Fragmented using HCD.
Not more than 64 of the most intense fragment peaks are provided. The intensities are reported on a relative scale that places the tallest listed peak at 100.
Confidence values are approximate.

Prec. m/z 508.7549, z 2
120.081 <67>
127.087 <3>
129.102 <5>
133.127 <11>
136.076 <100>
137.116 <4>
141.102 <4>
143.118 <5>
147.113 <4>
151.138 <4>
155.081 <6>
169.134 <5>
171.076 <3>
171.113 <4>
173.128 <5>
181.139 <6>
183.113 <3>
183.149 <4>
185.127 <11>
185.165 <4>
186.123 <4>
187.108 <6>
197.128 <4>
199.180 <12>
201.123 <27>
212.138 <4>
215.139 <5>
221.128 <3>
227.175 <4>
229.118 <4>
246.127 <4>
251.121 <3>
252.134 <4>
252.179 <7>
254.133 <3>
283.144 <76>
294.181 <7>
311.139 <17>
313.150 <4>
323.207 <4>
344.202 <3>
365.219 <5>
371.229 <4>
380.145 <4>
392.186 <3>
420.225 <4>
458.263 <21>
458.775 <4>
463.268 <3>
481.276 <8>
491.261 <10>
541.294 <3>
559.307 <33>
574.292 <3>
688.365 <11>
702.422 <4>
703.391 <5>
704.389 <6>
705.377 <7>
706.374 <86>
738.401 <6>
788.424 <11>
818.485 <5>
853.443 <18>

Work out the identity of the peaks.
147.113 (y1 +K) | 458.263 (y4 +PN(deam)V) | 559.307 (y5 +T) | 706.374 (y6 +F) | 853.443 (y7 +F) | 311.139 (b2 +YF) | 129.102 (y1-H2O) | 541.294 (y5-H2O) | 688.365 (y6-H2O) | 283.144 (a2) | 120.081 (Imm-F) | 136.076 (Imm-Y)

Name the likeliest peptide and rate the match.
YFFTPN(deam)VK
Estimated confidence: 0.99